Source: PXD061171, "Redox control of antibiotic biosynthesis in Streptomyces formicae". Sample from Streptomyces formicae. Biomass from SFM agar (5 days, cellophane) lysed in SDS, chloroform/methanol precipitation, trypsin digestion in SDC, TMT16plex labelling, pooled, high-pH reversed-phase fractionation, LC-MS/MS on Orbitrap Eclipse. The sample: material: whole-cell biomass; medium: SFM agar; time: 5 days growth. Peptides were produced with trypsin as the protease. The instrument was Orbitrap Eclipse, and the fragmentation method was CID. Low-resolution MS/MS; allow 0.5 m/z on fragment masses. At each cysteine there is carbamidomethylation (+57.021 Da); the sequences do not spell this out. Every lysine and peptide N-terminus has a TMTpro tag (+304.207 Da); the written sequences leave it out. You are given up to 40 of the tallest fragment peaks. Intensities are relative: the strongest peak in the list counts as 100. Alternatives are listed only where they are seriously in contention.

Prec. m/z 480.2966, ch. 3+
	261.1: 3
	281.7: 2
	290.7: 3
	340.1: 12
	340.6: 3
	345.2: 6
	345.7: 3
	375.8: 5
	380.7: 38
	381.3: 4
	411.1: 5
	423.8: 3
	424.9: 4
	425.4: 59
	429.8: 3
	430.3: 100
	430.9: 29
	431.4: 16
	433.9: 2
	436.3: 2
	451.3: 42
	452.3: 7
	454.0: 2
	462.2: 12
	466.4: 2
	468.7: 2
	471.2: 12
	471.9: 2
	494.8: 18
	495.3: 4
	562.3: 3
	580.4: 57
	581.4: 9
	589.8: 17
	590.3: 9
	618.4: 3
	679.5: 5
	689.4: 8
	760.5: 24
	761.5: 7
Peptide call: AEIAAVEK
How sure: possible
Could also be: DVVAAVEK [possible]
Different peptides fit this precursor.
Neutral mass: 1437.868 Da
Identified fragments under the best match: 451.3: y1 | 580.4: y2 | 290.7: y2^2 | 679.5: y3 | 375.8: y4^2 | 618.4: b3 | 689.4: b4 | 345.2: b4^2 | 760.5: b5 | 380.7: b5^2 | 430.3: b6^2 | 494.8: b7^2 | 562.3: y2-H2O | 590.3: a3 | 452.3: y1 13C | 581.4: y2 13C | 761.5: b5 13C